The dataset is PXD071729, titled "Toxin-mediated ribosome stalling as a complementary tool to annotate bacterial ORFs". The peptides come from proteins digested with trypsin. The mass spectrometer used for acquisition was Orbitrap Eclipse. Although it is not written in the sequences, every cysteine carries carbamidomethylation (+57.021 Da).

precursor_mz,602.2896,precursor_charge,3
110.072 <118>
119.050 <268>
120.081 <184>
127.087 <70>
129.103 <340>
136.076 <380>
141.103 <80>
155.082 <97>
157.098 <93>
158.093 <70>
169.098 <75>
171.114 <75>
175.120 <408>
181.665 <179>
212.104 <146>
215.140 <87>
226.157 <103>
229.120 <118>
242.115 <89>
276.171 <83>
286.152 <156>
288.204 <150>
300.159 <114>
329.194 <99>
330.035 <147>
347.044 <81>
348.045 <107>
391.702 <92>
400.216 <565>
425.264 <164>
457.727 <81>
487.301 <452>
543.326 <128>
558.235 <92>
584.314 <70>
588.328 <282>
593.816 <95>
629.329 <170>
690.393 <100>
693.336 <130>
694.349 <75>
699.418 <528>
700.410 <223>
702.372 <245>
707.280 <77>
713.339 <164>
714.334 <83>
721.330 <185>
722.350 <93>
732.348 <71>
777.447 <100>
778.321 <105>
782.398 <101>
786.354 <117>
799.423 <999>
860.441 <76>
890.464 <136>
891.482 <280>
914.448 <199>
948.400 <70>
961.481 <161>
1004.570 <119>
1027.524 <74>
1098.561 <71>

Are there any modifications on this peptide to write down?
Yes, modified as follows: oxidation on M5.

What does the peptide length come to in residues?
16 residues.

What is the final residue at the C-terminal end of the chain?
It is arginine (R).

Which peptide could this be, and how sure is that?
YGPGM(ox)GQALDPNYHLR
ID confidence: 99%
Not ruled out: none found

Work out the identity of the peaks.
[(110.07, "imm H"), (127.09, "GP-28 internal"), (136.08, "imm Y"), (155.08, "GP internal"), (158.09, "y1-17"), (175.12, "y1"), (212.10, "PN internal"), (229.12, "LD internal"), (286.15, "y4-17^2"), (288.20, "y2"), (391.70, "y6-17^2"), (400.22, "y6^2"), (425.26, "y3"), (457.73, "y7^2"), (558.24, "PGM(ox)GQA internal"), (588.33, "y4"), (702.37, "y5"), (707.28, "b7"), (778.32, "b8"), (782.40, "y6-17"), (799.42, "y6"), (914.45, "y7"), (1027.52, "y8"), (1098.56, "y9")]
Probably co-isolated: DRNYTAPGGGQFTLPGR, charge 3, m/z 602.97; its peaks: y3 329.19, y5 543.33, y6 690.39, b6 721.33